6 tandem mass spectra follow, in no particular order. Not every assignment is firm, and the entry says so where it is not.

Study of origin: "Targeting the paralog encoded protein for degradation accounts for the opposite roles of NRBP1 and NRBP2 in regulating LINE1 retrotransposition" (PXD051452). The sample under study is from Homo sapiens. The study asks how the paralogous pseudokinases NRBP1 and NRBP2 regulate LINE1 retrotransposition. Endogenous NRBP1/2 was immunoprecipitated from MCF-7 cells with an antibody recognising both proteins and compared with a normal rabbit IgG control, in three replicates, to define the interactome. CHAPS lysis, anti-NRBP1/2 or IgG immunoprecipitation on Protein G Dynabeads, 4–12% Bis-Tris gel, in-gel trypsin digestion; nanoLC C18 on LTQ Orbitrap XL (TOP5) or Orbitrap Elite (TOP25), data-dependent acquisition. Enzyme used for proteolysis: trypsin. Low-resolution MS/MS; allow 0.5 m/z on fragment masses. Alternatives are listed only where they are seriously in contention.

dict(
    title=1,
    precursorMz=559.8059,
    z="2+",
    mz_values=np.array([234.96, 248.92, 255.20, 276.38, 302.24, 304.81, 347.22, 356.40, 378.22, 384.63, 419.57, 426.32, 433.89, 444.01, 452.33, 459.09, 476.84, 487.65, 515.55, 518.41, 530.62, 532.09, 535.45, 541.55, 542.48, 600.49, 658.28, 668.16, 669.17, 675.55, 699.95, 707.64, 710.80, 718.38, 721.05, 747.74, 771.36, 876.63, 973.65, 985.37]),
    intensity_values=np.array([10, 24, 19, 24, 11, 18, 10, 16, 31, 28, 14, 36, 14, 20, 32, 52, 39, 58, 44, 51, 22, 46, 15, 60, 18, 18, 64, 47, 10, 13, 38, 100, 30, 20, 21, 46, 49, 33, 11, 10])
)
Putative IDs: unidentified

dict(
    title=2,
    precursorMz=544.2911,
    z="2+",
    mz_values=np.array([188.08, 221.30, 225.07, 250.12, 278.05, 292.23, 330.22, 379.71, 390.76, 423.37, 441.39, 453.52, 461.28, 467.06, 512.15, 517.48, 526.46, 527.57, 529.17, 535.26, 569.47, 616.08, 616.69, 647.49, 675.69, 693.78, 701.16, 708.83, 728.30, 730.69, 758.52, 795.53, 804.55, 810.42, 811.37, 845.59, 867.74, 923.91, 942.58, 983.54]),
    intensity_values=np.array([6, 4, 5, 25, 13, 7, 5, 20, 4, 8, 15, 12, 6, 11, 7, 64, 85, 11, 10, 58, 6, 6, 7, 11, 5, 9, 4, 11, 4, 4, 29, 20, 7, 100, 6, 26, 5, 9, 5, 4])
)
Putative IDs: unidentified

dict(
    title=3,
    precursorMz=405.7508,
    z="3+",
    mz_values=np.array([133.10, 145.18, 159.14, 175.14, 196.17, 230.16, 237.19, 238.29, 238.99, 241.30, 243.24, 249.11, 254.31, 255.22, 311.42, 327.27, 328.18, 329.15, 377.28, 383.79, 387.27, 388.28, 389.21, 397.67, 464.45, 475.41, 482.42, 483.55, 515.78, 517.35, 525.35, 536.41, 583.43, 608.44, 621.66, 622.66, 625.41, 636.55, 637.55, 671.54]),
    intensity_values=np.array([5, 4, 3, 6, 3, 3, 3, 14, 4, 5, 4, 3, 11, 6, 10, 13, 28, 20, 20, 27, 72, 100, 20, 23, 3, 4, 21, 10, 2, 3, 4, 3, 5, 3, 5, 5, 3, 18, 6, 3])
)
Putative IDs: not identified

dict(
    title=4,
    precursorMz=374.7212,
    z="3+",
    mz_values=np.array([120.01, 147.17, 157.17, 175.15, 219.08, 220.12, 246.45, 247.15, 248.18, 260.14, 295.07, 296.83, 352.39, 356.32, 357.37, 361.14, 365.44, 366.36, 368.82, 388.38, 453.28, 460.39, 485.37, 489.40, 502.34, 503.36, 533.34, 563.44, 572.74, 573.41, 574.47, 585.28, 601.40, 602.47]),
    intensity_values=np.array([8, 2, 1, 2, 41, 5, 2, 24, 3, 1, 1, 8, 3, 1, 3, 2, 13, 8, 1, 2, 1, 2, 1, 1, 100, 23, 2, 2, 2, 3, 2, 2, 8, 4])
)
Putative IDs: none found

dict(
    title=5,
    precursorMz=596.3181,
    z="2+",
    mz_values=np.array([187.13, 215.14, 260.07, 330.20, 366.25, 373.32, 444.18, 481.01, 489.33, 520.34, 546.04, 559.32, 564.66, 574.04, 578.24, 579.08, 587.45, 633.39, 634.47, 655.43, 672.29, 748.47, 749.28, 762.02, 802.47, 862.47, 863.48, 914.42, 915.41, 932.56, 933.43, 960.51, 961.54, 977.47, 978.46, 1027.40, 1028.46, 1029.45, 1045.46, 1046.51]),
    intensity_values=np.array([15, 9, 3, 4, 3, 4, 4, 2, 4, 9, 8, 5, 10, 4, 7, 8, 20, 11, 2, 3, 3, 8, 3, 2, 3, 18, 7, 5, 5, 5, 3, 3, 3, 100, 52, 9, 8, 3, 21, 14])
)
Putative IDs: none found

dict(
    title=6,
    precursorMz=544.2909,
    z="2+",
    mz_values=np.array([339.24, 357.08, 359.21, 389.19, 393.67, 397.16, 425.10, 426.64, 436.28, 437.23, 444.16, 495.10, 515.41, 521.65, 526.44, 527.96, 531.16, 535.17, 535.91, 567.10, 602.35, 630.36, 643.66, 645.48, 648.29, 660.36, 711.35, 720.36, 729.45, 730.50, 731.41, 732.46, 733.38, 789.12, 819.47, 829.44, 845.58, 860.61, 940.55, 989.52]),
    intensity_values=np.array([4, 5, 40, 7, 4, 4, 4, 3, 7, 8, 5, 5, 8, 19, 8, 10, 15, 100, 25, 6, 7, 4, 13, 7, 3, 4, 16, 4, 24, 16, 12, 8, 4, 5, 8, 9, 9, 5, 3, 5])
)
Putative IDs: unknown